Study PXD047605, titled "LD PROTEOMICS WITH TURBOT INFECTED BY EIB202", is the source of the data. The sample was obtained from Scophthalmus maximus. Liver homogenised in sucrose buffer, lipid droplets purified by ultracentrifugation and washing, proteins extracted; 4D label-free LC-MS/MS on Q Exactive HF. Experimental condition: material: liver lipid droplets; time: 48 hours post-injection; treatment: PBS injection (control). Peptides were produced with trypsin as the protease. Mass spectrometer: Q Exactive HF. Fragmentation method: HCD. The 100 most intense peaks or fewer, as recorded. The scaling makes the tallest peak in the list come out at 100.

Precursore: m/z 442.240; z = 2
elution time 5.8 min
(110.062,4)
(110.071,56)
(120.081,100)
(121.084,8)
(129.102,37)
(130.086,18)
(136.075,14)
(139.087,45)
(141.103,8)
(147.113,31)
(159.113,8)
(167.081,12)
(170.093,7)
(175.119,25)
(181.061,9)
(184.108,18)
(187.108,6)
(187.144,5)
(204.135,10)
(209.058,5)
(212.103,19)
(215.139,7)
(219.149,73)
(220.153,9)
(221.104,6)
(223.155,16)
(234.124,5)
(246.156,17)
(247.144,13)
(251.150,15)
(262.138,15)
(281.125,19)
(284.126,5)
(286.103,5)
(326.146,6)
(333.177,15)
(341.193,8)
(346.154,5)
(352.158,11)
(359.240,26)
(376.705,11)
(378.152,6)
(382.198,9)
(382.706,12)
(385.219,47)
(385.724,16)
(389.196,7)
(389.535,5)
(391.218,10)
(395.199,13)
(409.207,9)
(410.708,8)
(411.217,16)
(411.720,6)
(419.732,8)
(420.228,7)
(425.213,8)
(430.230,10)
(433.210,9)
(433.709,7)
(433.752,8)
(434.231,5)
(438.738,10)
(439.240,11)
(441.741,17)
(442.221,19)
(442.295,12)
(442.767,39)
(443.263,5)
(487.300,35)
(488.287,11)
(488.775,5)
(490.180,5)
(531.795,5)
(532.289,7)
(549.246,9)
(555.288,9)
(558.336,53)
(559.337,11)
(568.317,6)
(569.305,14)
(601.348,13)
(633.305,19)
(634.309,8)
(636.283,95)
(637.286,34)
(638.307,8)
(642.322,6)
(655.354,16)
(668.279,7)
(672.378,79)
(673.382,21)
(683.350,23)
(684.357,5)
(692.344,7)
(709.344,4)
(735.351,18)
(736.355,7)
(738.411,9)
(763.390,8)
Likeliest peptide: [+57.0215]-GPNAQLAR
Reliability: more likely than not, 80%
Competing matches: none
Fragment assignments:
175.119,y1
184.108,a2
212.103,b2
246.156,y2
326.146,b3
359.240,y3
376.705,y7-17^2
385.219,y7^2
385.724,y7^2 13C
487.300,y4
558.336,y5
559.337,y5 13C
655.354,y6-17
672.378,y6
673.382,y6 13C